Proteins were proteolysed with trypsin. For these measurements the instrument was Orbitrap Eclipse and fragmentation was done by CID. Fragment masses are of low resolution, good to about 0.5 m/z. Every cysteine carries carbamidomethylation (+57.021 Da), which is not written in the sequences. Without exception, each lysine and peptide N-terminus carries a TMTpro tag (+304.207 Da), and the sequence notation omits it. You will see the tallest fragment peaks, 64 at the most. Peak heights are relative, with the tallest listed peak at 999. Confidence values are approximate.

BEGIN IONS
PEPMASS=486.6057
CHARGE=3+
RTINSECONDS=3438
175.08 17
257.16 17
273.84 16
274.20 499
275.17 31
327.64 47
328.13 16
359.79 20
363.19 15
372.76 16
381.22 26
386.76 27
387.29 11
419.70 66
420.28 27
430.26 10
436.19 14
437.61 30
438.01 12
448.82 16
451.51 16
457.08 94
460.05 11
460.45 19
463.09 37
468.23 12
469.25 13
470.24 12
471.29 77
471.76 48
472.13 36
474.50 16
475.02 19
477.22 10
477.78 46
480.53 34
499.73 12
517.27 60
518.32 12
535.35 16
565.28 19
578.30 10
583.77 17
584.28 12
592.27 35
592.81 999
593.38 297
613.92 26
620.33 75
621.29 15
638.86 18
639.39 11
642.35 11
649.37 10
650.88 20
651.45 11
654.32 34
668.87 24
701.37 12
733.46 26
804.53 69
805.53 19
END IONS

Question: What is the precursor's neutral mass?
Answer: A neutral mass of 1456.795 Da follows from (m/z − 1.00728) × 3.

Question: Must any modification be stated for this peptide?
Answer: Negative.

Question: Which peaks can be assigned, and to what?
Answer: 274.20 -> y2, 517.27 -> y5, 654.32 -> y6, 327.64 -> y6^2, 419.70 -> y8^2, 620.33 -> b3, 733.46 -> b4, 804.53 -> b5, 471.29 -> b6^2, 592.81 -> b9^2, 518.32 -> y5+i, 621.29 -> b3+i, 805.53 -> b5+i

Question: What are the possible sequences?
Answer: ISDLAHGADVR [near certain, 99%]

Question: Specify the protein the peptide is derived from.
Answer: ABC transporter ATP-binding protein (J4032_07320, A0ABY3WNG8), residues 267 to 277; it is shared, with other genes numbering 1.